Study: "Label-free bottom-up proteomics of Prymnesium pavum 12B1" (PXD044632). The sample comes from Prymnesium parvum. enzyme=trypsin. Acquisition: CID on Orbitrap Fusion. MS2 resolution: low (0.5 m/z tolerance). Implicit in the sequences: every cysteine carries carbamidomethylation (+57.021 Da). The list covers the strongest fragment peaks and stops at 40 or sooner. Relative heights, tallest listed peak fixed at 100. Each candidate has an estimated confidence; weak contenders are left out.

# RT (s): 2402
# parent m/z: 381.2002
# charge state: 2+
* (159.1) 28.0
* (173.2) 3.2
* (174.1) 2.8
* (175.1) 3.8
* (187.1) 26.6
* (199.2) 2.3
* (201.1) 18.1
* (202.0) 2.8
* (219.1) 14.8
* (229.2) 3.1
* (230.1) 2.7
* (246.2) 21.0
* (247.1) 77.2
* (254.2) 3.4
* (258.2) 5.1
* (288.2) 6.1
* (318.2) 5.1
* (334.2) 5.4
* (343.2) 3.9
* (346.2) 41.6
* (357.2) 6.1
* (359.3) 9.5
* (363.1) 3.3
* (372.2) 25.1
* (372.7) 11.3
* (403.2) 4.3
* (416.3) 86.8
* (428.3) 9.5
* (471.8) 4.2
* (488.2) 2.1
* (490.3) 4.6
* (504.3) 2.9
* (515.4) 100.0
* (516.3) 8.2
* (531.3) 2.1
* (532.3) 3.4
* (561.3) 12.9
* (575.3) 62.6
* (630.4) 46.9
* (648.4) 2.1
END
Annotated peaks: 175.1 [y1 +R]; 246.2 [y2 +A]; 359.3 [y3 +I]; 416.3 [y4 +G]; 515.4 [y5 +V]; 258.2 [y5^2]; 630.4 [y6 +D]; 247.1 [b2 +MD]; 346.2 [b3 +V]; 403.2 [b4 +G]; 516.3 [b5 +I]; 219.1 [a2]; 318.2 [a3]; 488.2 [a5]; 372.2 [parent-H2O^2]
Top candidate: MDVGIAR (confidence 0.99)
Modified residues: none
Monoisotopic mass: 760.3902 Da
Mass error: -5.7 ppm
Intensity explained: 66%
Backbone bonds with an ion: 6 of 6
Source protein: Uncharacterized protein (AB1Y20_020885, A0AB34JUU1)
Protein positions: 863-869
Observed mass: 760.386 Da